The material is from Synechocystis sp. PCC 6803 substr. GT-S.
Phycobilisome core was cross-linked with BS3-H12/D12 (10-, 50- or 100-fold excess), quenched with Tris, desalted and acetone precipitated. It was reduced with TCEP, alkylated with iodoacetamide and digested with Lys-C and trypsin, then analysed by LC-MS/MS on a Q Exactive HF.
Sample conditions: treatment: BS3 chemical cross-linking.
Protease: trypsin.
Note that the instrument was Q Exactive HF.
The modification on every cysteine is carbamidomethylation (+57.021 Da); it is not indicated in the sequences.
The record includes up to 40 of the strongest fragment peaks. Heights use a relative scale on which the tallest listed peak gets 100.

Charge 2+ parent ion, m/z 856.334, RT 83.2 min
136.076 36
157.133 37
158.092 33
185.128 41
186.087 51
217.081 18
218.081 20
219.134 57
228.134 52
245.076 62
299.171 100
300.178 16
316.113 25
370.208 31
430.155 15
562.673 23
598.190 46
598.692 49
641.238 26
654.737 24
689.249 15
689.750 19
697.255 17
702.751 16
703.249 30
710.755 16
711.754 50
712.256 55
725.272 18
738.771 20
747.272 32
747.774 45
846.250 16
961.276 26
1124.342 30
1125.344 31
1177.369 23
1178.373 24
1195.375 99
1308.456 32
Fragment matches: internal-AIN = 299.17, b10+ = 1195.38, b2+ = 245.08, y2+ = 219.13, immonium Y = 136.08, b11+ = 1308.46, b9+ isotope = 1125.34, internal-AINA = 370.21, b9+ = 1124.34, b8+ = 961.28, b3+ = 316.11, b10-H2O+ isotope = 1178.37, b10-H2O+ = 1177.37, a2+ = 217.08, b4+ = 430.16
Assignment: DEANSYLDYAINALS, carrying an iron(III) ion in place of three protons (+52.911 Da) at an undetermined site
Confidence in the match: 90%
Protein: C-phycocyanin alpha subunit (cpcA, Q54715) | Species: Synechocystis sp.